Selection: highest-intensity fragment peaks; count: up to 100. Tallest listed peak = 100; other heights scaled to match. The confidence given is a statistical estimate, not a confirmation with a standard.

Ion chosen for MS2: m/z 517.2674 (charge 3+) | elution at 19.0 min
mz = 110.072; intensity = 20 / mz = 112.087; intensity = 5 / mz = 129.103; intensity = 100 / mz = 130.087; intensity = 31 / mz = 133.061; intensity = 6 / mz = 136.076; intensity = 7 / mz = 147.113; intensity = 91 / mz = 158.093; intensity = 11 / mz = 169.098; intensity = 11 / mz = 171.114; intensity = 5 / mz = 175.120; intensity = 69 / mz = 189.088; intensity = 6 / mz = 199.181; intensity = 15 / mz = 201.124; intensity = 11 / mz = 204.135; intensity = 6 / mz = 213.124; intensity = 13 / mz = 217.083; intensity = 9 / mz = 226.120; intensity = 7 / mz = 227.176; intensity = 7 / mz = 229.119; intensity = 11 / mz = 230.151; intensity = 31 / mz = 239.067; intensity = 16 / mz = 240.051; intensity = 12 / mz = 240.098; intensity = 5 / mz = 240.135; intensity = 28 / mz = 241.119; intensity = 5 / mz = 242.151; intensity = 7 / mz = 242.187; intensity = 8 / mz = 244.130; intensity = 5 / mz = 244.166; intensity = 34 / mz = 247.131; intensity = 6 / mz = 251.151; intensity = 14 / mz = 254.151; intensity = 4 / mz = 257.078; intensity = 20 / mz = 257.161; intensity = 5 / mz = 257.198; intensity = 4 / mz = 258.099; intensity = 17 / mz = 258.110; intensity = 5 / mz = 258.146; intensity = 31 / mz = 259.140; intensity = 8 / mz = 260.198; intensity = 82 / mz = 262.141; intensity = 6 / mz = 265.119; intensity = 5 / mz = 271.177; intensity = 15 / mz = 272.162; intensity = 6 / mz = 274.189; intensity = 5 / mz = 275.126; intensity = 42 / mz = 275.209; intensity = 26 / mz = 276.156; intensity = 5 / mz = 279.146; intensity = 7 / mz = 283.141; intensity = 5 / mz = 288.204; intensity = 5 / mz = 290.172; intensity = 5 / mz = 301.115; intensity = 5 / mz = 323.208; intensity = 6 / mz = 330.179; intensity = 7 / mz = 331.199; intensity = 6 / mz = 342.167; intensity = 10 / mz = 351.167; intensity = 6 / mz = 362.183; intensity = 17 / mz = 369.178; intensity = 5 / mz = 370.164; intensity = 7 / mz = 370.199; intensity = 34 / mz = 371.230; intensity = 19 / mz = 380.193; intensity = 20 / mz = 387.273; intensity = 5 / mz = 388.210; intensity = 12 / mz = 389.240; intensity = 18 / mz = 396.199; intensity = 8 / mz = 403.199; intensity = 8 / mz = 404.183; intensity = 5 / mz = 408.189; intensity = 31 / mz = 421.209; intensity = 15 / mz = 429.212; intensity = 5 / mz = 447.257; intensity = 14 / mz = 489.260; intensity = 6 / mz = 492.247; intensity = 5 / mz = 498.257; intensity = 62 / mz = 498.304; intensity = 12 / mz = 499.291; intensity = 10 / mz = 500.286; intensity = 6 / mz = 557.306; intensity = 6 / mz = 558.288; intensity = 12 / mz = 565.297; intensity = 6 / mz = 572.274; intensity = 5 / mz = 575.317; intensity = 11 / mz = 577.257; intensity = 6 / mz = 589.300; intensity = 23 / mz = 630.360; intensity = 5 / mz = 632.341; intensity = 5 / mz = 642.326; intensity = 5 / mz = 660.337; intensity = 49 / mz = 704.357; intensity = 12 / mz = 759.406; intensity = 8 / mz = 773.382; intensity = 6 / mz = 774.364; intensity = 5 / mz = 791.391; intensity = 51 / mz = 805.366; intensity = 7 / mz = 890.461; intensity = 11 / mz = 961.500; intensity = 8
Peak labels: y1 +K 147.113, y2 +K 275.209, y4 +GD 447.257, y5 +Q 575.317, y6 +E 704.357, y7 +S 791.391, y7^2+ 396.199, y8 +V 890.461, y9 +A 961.500, y11^2+ +PA 565.297, b3 +KYE 421.209, b5 +PA 589.300, b6 +A 660.337, b7 +V 759.406, y1-18 129.103, y1-17 130.087, y2-18 257.198, y5-18 557.306, y5-17 558.288, y7-18 773.382, y7-17 774.364, b3-18 403.199, b3-17 404.183, b5-17 572.274, b6-18 642.326, a6 632.341, int PAA 240.135, int AAV 242.151, int AVS 258.146, int QGD 301.115, int EPAA 369.178, int QGDK 429.212, imm. Y 136.076
Top hit: KYEPAAVSEQGDKK
Posterior probability: 85%
Lower-ranked matches: KEYPAAVSEQGDKK [15%]
The peaks leave doubt about the order of one residue pair.
PTMs: none; Theoretical neutral mass: 1548.7784 Da; Organism: Homo sapiens; Order taken from the database: K1-E3, P4-A5, G11-D12

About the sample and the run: The sample was prepared from Homo sapiens. The sample: clinical group: histologically normal; time: adult; material: retina; extract: SDS-PAGE gel protein fractionation; method: gel fractionation, LTQ Orbitrap Elite; fraction: 07. Frag. method: HCD.